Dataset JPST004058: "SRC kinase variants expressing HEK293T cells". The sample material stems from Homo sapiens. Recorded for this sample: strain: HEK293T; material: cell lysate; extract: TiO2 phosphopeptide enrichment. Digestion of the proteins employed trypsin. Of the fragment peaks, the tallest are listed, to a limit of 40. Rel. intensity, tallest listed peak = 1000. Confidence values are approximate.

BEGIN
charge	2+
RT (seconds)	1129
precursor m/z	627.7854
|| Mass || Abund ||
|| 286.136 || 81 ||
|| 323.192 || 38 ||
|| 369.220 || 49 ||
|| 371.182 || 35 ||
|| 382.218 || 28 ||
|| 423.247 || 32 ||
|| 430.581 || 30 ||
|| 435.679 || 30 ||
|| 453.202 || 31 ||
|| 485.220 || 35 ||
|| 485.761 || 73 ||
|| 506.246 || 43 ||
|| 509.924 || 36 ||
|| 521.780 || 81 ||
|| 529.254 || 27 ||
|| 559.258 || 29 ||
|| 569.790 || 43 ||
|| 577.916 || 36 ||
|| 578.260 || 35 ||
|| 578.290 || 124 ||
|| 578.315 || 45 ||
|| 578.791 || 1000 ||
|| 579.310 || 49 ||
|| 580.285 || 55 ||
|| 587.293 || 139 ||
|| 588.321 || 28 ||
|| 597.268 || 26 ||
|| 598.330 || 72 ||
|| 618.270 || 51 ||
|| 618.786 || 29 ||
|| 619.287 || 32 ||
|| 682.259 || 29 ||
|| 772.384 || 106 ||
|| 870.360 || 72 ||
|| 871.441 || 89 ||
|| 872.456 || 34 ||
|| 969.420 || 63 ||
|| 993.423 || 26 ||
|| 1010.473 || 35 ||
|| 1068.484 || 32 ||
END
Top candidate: DAVVGRPS[Phospho]MDK, high, 99%
Mods: phosphorylation on S8
Elemental formula: C48H84N15O20PS
Precursor mass error: +6.9 ppm
Intensity explained: 62%
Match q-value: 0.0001
Protein: Atlastin-3 (ATL3, Q6DD88)
Residues: 528-538
Neutral mass: 1253.556 Da
Order taken from the database: D1-A2, G5-R6, P7-M9, D10-K11
Interpreted peaks: {"578.791": "precursor-H3PO4++", "772.384": "y7-H3PO4", "871.441": "y8-H3PO4", "286.136": "b3", "485.761": "y9-H3PO4++", "598.330": "b6", "870.360": "y7", "969.420": "y8", "1010.473": "b10-H3PO4", "485.220": "y8++", "619.287": "precursor-H2O++ iso1", "1068.484": "y9", "435.679": "y7++", "618.786": "precursor-H2O++", "559.258": "y5-H3PO4", "993.423": "b9"}